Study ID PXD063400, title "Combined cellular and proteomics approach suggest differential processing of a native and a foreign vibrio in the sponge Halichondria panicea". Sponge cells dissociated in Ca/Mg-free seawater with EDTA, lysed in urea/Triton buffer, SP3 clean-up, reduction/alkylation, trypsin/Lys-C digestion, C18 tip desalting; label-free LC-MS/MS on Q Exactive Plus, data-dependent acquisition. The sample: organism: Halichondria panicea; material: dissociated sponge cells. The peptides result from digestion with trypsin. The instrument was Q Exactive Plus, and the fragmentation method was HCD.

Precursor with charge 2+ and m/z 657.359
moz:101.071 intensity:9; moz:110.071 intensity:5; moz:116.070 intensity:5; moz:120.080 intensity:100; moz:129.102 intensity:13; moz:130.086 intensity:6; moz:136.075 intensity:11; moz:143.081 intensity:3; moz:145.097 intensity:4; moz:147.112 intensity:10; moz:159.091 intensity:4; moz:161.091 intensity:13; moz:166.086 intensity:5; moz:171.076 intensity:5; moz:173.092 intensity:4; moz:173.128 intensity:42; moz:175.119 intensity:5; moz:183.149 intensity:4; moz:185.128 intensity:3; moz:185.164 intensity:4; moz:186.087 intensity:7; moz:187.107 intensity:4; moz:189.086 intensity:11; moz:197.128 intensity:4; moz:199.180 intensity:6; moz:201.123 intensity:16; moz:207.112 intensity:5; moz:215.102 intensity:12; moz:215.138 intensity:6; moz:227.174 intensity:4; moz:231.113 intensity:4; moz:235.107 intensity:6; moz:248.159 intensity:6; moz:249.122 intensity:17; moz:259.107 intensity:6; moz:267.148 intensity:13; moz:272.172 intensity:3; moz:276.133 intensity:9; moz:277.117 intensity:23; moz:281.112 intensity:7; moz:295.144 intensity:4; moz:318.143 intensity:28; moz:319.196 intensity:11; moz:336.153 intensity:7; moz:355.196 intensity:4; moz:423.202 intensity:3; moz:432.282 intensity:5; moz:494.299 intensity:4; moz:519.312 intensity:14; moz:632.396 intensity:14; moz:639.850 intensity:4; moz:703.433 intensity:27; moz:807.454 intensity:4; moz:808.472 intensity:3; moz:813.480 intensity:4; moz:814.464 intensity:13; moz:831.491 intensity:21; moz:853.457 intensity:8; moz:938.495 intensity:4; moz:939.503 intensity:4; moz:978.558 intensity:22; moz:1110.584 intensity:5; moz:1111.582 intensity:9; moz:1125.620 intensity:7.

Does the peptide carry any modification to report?
No reportable modification.

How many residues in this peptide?
Residues: 12.

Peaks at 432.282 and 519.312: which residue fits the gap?
Peak-to-peak difference 87.030; matches serine (S), residue mass 87.032.

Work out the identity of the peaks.
- Q immonium, 101.071
- F immonium, 120.080
- y1-H2O, 129.102
- y1-NH3, 130.086
- AT-CO internal, 145.097
- y1, 147.112
- a2, 161.091
- b2-H2O, 171.076
- AT internal, 173.092
- LS-CO internal, 173.128
- AL internal, 185.128
- b2, 189.086
- LS internal, 201.123
- SF-CO internal, 207.112
- SF internal, 235.107
- y2, 248.159
- FF-CO internal, 267.148
- FQ internal, 276.133
- FF internal, 295.144
- b3-H2O, 318.143
- y3, 319.196
- b3, 336.153
- FFQ internal, 423.202
- y4, 432.282
- y5, 519.312
- y6, 632.396
- y7, 703.433
- y8-H2O, 813.480
- y8-NH3, 814.464
- y8, 831.491
- y9, 978.558
- y10, 1125.620

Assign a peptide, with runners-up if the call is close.
TSFFQALSIATK
Estimated confidence: very likely
Other contenders: TSFFQALGITTK [long shot]

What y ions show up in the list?
y1, y2, y3, y4, y5, y6, y7, y8, y9 and y10.